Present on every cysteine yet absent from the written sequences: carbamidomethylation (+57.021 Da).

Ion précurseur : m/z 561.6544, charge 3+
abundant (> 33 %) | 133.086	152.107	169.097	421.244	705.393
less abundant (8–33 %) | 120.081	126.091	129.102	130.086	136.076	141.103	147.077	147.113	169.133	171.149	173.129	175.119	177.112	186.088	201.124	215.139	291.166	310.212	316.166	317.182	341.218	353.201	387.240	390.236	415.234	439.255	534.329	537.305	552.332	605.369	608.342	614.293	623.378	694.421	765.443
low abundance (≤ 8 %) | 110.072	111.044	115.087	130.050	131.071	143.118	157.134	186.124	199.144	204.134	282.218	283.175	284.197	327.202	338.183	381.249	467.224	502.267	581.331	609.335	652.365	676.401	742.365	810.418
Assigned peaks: 120.081 -> imm(F) | 129.102 -> y1-H2O | 130.086 -> y1-NH3 | 141.103 -> internal PA-CO | 147.113 -> y1 | 169.097 -> internal PA | 186.088 -> internal AN | 186.124 -> y2-H2O | 204.134 -> y2 | 215.139 -> a2 | 282.218 -> internal IK(cr)-CO | 291.166 -> y3 | 310.212 -> internal IK(cr) | 316.166 -> internal PAF | 327.202 -> internal IAAA | 353.201 -> y7++ | 381.249 -> internal K(cr)IA | 390.236 -> y4 | 415.234 -> internal VPAF | 421.244 -> b3-H2O | 439.255 -> b3 | 502.267 -> internal PAFVS | 534.329 -> b4-H2O | 537.305 -> y5 | 552.332 -> b4 | 605.369 -> b5-H2O | 608.342 -> y6 | 623.378 -> b5 | 676.401 -> b6-H2O | 694.421 -> b6 | 705.393 -> y7 | 765.443 -> b7
Candidate peptides:
1. EIK(cr)IAAANVPAFVSGK	confident
Modified residues: crotonylation on K3
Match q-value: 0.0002
Protein match: DNA-binding protein HU-alpha (hupA, P0ACF2)
Residues: 68-83
Taxon: Escherichia coli

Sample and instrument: The sample was obtained from Escherichia coli. Recorded for this sample: material: whole-cell protein; genotype: wild type; extract: crotonyl-lysine peptide enrichment. The proteins had been digested by trypsin. Instrument = Q Exactive; fragmentation = HCD.